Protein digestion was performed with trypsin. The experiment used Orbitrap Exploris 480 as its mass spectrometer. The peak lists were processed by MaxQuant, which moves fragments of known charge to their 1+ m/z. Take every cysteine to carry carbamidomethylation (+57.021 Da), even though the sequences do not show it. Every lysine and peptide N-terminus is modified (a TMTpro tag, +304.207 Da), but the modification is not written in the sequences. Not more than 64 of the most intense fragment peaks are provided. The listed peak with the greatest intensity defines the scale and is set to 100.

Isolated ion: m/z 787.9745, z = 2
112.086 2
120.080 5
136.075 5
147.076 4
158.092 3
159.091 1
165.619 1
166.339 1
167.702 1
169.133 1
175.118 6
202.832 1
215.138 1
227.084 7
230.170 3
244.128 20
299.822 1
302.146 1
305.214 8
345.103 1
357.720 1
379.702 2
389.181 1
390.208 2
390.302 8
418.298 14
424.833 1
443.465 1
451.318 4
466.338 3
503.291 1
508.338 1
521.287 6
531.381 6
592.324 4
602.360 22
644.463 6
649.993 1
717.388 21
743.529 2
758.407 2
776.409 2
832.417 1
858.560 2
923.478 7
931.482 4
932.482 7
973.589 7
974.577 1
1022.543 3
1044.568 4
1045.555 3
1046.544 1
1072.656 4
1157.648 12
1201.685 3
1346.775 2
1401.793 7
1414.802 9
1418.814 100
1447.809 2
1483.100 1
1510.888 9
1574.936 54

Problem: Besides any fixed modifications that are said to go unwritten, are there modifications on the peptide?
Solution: No, none.

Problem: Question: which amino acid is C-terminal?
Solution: R, that is, arginine.

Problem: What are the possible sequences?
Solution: ILLVDDVLASGR [99%]

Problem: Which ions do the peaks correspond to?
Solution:
112.086  immonium R-NH3
158.092  y1-NH3+
175.118  y1+
302.146  y3-NH3+
305.214  whole tag
390.208  y4+
390.302  a1+
418.298  b1+
503.291  y5+
531.381  b2+
602.360  y6+
644.463  b3+
717.388  y7+
743.529  b4+
832.417  y8+
858.560  b5+
931.482  y9+
973.589  b6+
1044.568  y10+
1072.656  b7+
1157.648  y11+
1574.936  prec+

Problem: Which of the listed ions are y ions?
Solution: y1, y4, y5, y6, y7, y8, y9, y10 and y11.

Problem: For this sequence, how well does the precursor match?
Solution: Calculated m/z: 787.9755; error: -1.2 ppm.

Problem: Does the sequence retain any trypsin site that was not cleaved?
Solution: None.

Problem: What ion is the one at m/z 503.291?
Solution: The identity of the m/z 503.291 peak is y5+: the last 5 residues (LASGR), charge 1+.